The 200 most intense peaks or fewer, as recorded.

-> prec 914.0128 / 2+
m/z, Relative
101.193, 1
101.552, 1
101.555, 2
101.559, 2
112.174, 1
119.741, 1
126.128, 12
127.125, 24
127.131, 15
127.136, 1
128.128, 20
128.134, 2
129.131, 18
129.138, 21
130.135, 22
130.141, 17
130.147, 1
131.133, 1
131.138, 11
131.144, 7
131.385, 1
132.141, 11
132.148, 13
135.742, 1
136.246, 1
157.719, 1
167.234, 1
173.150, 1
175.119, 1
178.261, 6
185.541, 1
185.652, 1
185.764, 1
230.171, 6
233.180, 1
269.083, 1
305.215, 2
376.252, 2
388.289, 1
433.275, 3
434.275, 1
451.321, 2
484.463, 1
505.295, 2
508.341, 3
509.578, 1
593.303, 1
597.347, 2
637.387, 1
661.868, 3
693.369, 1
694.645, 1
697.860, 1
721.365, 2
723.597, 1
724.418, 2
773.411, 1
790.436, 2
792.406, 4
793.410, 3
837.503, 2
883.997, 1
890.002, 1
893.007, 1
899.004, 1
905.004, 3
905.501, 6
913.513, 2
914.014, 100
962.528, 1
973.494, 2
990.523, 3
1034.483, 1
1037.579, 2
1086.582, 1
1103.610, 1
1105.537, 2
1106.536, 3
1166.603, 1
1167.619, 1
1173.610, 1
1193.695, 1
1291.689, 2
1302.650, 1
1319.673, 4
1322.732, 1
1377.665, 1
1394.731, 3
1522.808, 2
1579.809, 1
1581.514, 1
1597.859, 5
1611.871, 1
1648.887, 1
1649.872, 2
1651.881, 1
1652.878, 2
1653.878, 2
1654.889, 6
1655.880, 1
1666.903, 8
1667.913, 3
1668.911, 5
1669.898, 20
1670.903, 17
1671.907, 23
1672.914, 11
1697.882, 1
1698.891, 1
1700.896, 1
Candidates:
1) (tmtpro)-AEERAELSEGK(tmtpro) (prob. 99%)
PTMs: a TMTpro tag on the N-terminus and a TMTpro tag on K11; Molecular formula: C65[13C]14H133N17[15N]4O27; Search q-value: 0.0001; Protein match: Tropomyosin alpha-1 chain (Tpm1, P58771); Protein positions: 179-189; Organism: Mus musculus; Precursor neutral mass: 1826.011 Da; Residues the ladder does not order: A5-E6
Matched peaks:
precursor(2+): 914.014
tag reporter: 127.125
tag reporter: 130.135
tag reporter: 129.138
tag reporter: 128.128
tag reporter: 129.131
tag reporter: 130.141
tag reporter: 127.131
tag reporter: 132.148
tag reporter: 126.128
tag reporter: 132.141
tag reporter: 131.138
tag reporter: 131.144
precursor-NH3(2+): 905.501
b_9: 1319.673
b_6: 990.523
y_2: 508.341
precursor-H2O(2+): 905.004
y_9(2+): 661.868
y_7: 1037.579
cleaved tag: 305.215
y_4: 724.418
y_8(2+): 597.347
b_1: 376.252
y_1: 451.321
b_4: 790.436
a_9: 1291.689
y_5: 837.503
b_6-NH3: 973.494
tag reporter: 128.134
b_2: 505.295
b_7: 1103.610
tag reporter: 130.147
a_6: 962.528
b_7-NH3: 1086.582
y_9: 1322.732
y_3: 637.387
b_9-NH3: 1302.650
y_8: 1193.695
b_4-NH3: 773.411
b_8-NH3: 1173.610
tag reporter: 131.133
tag reporter: 127.136

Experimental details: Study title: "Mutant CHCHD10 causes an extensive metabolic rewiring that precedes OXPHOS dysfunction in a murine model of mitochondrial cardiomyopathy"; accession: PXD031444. Sampled organism(s): Mus musculus. The digesting enzyme was trypsin. Acquisition details: instrument Orbitrap Fusion Lumos, fragmentation HCD.